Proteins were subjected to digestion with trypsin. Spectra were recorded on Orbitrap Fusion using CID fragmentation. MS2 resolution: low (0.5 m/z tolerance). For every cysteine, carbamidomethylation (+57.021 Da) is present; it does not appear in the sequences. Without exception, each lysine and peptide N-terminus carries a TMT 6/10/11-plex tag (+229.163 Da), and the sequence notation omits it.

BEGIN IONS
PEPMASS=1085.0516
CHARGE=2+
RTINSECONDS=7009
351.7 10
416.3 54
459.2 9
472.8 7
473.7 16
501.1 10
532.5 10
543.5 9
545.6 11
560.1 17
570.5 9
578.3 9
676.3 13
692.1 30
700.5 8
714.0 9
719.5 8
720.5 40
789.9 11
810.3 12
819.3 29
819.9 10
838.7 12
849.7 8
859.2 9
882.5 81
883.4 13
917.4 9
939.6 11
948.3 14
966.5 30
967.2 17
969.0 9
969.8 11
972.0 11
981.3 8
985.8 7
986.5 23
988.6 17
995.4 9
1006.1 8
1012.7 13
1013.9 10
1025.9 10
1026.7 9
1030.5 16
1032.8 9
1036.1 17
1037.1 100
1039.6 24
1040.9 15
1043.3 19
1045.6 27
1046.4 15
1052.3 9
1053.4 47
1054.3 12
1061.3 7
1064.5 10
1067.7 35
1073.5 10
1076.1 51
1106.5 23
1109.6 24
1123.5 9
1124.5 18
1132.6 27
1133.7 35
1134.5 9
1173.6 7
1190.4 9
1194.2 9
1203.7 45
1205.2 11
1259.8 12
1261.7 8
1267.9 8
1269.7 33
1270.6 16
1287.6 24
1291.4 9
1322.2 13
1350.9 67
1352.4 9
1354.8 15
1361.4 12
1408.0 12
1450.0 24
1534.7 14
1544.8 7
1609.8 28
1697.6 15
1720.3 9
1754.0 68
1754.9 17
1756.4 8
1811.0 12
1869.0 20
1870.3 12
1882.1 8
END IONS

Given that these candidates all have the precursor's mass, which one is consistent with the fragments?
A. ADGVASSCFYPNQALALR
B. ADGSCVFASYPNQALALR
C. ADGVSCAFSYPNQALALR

Best fit: B

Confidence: secure, 99%
Annotation:
| m/z | ion |
|---|---|
| 416.3 | b2 |
| 532.5 | a4 |
| 543.5 | y5 |
| 720.5 | b5 |
| 819.3 | b6 |
| 882.5 | y8 |
| 883.4 | y8 isotope |
| 966.5 | b7 |
| 1045.6 | y9 |
| 1076.1 | precursor-H2O++ |
| 1106.5 | b9-H2O |
| 1124.5 | b9 |
| 1132.6 | y10 |
| 1203.7 | y11 |
| 1269.7 | b10-H2O |
| 1270.6 | b10-H2O isotope |
| 1287.6 | b10 |
| 1350.9 | y12 |
| 1450.0 | y13 |
| 1609.8 | y14 or b13-NH3 |
| 1754.0 | y16 |
| 1754.9 | y16 isotope |
| 1811.0 | b15 |
| 1869.0 | y17 |
| 1882.1 | b16 |